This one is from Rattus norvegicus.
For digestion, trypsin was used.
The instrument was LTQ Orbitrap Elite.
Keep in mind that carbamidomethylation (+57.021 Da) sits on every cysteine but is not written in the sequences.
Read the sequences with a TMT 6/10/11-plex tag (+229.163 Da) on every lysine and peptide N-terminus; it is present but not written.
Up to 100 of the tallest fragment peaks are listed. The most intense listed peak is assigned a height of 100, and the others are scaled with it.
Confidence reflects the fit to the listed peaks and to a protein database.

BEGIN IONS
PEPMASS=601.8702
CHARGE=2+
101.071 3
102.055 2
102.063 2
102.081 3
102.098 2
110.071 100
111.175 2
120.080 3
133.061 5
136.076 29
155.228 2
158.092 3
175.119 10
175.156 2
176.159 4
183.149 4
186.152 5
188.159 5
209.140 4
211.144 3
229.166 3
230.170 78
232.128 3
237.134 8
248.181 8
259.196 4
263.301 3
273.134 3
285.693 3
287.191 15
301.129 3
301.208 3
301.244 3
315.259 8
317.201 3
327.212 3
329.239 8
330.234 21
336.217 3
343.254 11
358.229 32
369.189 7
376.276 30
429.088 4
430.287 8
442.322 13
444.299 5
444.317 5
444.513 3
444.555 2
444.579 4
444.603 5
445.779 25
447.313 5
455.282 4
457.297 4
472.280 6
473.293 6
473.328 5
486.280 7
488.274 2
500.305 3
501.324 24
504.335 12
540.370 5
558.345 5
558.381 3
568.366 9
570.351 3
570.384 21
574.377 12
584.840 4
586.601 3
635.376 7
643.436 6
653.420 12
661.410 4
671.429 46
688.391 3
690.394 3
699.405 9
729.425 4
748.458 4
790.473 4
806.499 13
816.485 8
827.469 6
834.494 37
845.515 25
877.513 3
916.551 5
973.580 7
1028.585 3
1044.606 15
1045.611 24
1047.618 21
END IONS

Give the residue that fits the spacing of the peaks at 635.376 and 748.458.
Spacing 113.082 -> leucine or isoleucine (L/I), residue mass 113.084.

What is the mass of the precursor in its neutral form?
Mass (neutral) 1201.726 Da, computed as (m/z − 1.00728) × 2.

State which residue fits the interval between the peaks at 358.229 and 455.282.
The gap amounts to 97.053; the matching residue is proline (P) at residue mass 97.053.

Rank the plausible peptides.
GAPLMQK - near certain, 99%

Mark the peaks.
101.071 immonium Q, 230.170 intact tag, 259.196 a(1), 287.191 b(1), 330.234 a(2), 358.229 b(2), 376.276 y(1), 455.282 b(3), 504.335 y(2), 540.370 a(4), 568.366 b(4), 635.376 y(3), 699.405 b(5), 748.458 y(4), 827.469 b(6), 845.515 y(5), 916.551 y(6)

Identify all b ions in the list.
b1, b2, b3, b4, b5 and b6.

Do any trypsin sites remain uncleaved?
There are none.